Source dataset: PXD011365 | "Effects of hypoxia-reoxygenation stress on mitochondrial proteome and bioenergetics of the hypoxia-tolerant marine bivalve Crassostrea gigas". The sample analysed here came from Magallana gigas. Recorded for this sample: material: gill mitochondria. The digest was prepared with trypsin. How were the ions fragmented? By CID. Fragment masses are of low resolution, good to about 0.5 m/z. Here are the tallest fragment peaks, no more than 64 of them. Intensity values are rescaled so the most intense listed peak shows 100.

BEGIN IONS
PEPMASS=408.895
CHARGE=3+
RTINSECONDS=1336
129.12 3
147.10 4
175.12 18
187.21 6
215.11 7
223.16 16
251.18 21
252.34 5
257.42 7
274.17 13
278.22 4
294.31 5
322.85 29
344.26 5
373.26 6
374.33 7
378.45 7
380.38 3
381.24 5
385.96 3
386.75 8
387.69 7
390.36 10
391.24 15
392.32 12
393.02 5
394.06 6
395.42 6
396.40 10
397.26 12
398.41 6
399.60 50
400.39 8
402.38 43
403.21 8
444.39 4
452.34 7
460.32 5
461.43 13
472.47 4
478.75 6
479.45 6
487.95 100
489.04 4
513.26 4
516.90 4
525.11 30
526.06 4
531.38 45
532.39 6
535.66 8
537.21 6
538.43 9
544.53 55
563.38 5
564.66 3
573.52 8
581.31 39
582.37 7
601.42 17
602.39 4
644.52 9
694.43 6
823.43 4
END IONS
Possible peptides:
  HISNELEKVR (confidence 0.99)
Modified residues: none
Theoretical neutral mass: 1223.6622 Da
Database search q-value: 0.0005
Residues the ladder does not order: none
Marked peaks:
175.12	y1
223.16	a2
251.18	b2
274.17	y2
322.85	y5++
402.38	y3
403.21	y3 isotope
444.39	y7++
452.34	b4
487.95	y8++
531.38	y4
532.39	y4 isotope
544.53	y9++
581.31	b5
582.37	b5 isotope
644.52	y5
694.43	b6
823.43	b7